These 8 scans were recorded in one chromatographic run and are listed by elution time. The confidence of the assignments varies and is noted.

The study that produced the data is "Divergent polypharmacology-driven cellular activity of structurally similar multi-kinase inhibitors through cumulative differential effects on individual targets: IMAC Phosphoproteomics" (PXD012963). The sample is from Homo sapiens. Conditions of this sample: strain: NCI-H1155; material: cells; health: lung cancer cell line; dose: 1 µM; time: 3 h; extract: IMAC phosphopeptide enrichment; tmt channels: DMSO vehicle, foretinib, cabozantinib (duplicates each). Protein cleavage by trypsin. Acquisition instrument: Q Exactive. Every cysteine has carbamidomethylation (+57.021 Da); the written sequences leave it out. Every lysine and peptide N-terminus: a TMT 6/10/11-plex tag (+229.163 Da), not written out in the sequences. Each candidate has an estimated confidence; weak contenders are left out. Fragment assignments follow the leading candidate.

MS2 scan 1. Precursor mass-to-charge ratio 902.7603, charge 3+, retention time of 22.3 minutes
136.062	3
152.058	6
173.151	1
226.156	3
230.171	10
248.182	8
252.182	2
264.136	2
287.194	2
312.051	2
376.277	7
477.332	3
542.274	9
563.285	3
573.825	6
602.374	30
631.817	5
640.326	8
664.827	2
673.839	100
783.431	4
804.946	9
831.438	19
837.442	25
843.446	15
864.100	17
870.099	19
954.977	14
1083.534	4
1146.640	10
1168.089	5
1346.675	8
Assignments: tag ion 230.171, b1 287.194, y1 376.277, b8^2 542.274, y3 602.374, y9^2 631.817, b4 640.326, b11-H3PO4^2 673.839, precursor-H3PO4^3 870.099, b8 1083.534, b11-H3PO4 1346.675
Leading candidate: GHTDTEGRPPS(ph)PPPTST(ph)PEK
Chance of being right: 60%
Not ruled out: GHTDTEGRPPS(ph)PPPTS(ph)TPEK (20%); GHTDTEGRPPS(ph)PPPT(ph)STPEK (10%)
From protein: Heat shock factor protein 1 (HSF1, Q00613) | Taxon: Homo sapiens

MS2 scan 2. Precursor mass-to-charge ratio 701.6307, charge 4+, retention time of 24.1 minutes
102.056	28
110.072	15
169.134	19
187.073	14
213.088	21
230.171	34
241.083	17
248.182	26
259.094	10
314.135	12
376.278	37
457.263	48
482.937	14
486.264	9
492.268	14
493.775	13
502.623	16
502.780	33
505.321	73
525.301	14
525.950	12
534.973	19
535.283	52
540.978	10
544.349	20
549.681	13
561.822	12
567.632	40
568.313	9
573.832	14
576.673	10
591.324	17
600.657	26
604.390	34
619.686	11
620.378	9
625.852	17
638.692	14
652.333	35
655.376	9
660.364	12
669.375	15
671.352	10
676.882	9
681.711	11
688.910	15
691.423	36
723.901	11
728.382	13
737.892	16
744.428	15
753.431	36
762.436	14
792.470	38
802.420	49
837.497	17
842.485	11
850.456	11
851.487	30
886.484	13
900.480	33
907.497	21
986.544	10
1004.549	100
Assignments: imm E 102.056, imm H 110.072, int. PD 213.088, tag ion 230.171, int. PDT 314.135, y1 376.278, b3-H3PO4 457.263, b9^3 492.268, y7-H2O^2 493.775, y7^2 502.780, y2 505.321, b10^3 535.283, b6^2 561.822, b11^3 567.632, b12^3 600.657, y3 604.390, b8-H3PO4^2 620.378, b7^2 625.852, b8-H2O^2 660.364, b8^2 669.375, b14^3 671.352, b9-H3PO4^2 688.910, y4 691.423, b9^2 737.892, b10-H3PO4^2 753.431, y5 792.470, b10^2 802.420, b12-H3PO4^2 851.487, b12^2 900.480, y6 907.497, y7-H2O 986.544, y7 1004.549
Leading candidate: ASS(ph)PIKQSHEPVPDTSVEK
Chance of being right: 80%
Not ruled out: AS(ph)SPIKQSHEPVPDTSVEK (15%)
From protein: YEATS domain-containing protein 2 (YEATS2, Q9ULM3) | Taxon: Homo sapiens

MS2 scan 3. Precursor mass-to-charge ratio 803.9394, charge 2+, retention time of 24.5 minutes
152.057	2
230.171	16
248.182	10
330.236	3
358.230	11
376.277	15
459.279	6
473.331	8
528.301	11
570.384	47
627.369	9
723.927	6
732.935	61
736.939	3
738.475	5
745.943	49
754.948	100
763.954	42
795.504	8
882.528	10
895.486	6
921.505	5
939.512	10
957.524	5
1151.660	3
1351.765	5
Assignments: tag ion 230.171, a1 330.236, b1 358.230, y1 376.277, b2 459.279, y2 473.331, b3-H3PO4 528.301, y3 570.384, b4-H3PO4 627.369, y5 738.475, precursor-H3PO4^2 754.948, y6 795.504, y7 882.528, b8-H3PO4 939.512, y10-H3PO4 1151.660
Leading candidate: QTS(ph)VSGPAPPK
Chance of being right: 95%
Modifications: phosphorylation on S3 | Calculated mass: 1605.8533 Da | Intensity explained: 58% | From protein: Synapsin-1 (SYN1, P17600) | Taxon: Homo sapiens | Residues whose order the peaks leave open: S3-V4, P7-A8

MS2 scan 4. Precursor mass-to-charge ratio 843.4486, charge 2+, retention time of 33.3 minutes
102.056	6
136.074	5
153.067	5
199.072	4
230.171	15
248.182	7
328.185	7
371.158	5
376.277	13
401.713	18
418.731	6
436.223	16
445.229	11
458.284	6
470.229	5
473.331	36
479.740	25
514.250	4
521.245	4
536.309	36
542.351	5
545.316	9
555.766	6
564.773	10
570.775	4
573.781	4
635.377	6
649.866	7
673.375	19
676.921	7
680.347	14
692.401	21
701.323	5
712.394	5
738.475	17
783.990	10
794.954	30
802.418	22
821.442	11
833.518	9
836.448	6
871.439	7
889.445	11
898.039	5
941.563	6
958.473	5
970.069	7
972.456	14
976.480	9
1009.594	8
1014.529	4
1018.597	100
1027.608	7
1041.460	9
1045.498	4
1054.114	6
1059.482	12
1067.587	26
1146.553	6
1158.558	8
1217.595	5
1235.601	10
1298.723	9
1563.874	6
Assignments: tag ion 230.171, y1 376.277, b2 458.284, b3 545.316, b4 673.375, b7 1041.460
Leading candidate: DLSQS(ph)SNLRK
Chance of being right: 45%
Not ruled out: DLSQSS(ph)NLRK (45%)
From protein: Zinc finger protein 267 (ZNF267, Q14586) | Taxon: Homo sapiens

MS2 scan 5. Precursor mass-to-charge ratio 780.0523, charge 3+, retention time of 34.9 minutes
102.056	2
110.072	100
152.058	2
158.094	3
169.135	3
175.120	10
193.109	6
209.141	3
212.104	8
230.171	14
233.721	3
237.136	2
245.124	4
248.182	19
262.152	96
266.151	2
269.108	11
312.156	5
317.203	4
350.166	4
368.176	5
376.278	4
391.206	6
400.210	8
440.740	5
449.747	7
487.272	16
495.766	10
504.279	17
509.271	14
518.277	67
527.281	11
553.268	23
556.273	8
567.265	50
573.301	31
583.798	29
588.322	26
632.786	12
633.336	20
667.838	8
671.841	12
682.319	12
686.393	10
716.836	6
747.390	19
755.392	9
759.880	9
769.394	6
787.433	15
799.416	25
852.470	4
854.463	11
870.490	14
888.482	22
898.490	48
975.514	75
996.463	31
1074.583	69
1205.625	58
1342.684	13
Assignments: imm H 110.072, y1-NH3 158.094, y1 175.120, int. VH-CO 209.141, int. PN 212.104, tag ion 230.171, int. VH 237.136, y2-NH3 245.124, y2 262.152, int. HM 269.108, int. PVD 312.156, b1 317.203, int. VHM 368.176, b3-H3PO4 487.272, b8-H3PO4^2 518.277, y5-NH3 556.273, b8^2 567.265, y5 573.301, b9-H3PO4^2 583.798, b4-H3PO4 588.322, b9^2 632.786, b10-H3PO4^2 633.336, y12^2 671.841, b10^2 682.319, b11-H2O^2 716.836, precursor-H3PO4^3 747.390, y14-H2O^2 769.394, y7 787.433, b6-H3PO4 799.416, y8 888.482, b7-H3PO4 898.490, y9 975.514, b7 996.463, y10 1074.583, y11 1205.625, y12 1342.684
Leading candidate: STS(ph)TPNVHMVSTTLPVDSR
Chance of being right: 50%
Not ruled out: STST(ph)PNVHMVSTTLPVDSR (25%); ST(ph)STPNVHMVSTTLPVDSR (15%); S(ph)TSTPNVHMVSTTLPVDSR (10%)
From protein: RAF proto-oncogene serine/threonine-protein kinase (RAF1, P04049) | Taxon: Homo sapiens

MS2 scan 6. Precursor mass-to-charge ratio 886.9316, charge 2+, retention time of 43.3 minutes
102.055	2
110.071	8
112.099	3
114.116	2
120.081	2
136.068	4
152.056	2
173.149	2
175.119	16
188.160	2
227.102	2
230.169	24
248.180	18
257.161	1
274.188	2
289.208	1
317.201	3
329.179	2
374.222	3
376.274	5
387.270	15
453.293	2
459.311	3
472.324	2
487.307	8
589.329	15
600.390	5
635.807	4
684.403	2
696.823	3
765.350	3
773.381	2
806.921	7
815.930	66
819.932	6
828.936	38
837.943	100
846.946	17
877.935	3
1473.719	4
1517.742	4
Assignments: y1 175.119, tag ion 230.169, y2-NH3 257.161, y2 274.188, a1 289.208, b1 317.201, b2 374.222, y3 387.270, a3 459.311, b3 487.307, y5 589.329, b4 600.390, y7-H3PO4 773.381, precursor-H3PO4^2 837.943, precursor-H2O^2 877.935
Leading candidate: SGLLNSTS(ph)DSDLVR
Chance of being right: 50%
Not ruled out: SGLLNS(ph)TSDSDLVR (40%); SGLLNST(ph)SDSDLVR (10%)
From protein: Voltage-gated inwardly rectifying potassium channel KCNH2 (KCNH2, Q12809) | Taxon: Homo sapiens

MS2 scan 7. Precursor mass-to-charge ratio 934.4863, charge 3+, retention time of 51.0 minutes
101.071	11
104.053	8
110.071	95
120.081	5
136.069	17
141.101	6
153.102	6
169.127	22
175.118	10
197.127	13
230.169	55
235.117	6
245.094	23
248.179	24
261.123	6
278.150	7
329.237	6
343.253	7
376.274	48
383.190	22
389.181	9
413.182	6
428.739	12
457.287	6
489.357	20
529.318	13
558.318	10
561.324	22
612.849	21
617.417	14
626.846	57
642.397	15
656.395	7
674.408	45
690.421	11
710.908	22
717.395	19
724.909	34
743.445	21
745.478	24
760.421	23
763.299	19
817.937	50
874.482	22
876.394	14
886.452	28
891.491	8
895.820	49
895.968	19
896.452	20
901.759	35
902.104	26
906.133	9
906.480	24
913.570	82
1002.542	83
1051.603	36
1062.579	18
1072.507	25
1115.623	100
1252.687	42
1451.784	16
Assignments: imm Q 101.071, imm M 104.053, imm H 110.071, int. PV 197.127, tag ion 230.169, int. HP 235.117, b1 343.253, y1 376.274, int. PVAD 383.190, y7^2 457.287, y2 489.357, b3 529.318, y3 617.417, b9^2 626.846, b4 642.397, b11^2 724.909, b5 743.445, y5 745.478, b12^2 760.421, b13^2 817.937, b6 874.482, b15-H3PO4^2 895.968, y7 913.570, b7 1002.542, b8 1115.623, b9 1252.687, y13-H3PO4 1451.784
Leading candidate: LGELTMQLHPVADSS(ph)PAGAQIK
Chance of being right: 85%
Not ruled out: LGELTMQLHPVADS(ph)SPAGAQIK (15%)
Modifications: phosphorylation on S15 | Calculated mass: 2800.4600 Da | Intensity explained: 59% | From protein: Isoform 2 of BPTF-associated chromatin complex component 1 (BACC1, Q8IXM2-2) | Taxon: Homo sapiens | Residues whose order the peaks leave open: G2-E3, P10-V11, S14-S15, P16-A17, G18-A19

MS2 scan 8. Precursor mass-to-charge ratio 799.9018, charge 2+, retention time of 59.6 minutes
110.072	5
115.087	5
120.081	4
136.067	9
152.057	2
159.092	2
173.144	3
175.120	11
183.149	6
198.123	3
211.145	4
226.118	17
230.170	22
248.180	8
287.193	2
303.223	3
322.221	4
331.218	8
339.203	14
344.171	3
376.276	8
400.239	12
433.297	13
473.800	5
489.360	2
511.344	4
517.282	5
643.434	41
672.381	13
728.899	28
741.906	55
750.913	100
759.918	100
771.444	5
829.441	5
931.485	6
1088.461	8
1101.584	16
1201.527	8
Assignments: imm W 159.092, y1 175.120, tag ion 230.170, a1 303.223, b1 331.218, y2-NH3 344.171, b2-H3PO4 400.239, y5 672.381, precursor-H3PO4^2 750.913, y6 771.444, b6-H3PO4 829.441, y7 931.485, y9 1101.584
Leading candidate: TS(ph)GLCVPLTWR
Chance of being right: 98%
Modifications: phosphorylation on S2 | Calculated mass: 1597.7891 Da | Intensity explained: 36% | From protein: CD320 antigen (CD320, Q9NPF0) | Taxon: Homo sapiens | Residues whose order the peaks leave open: G3-L4, P7-W10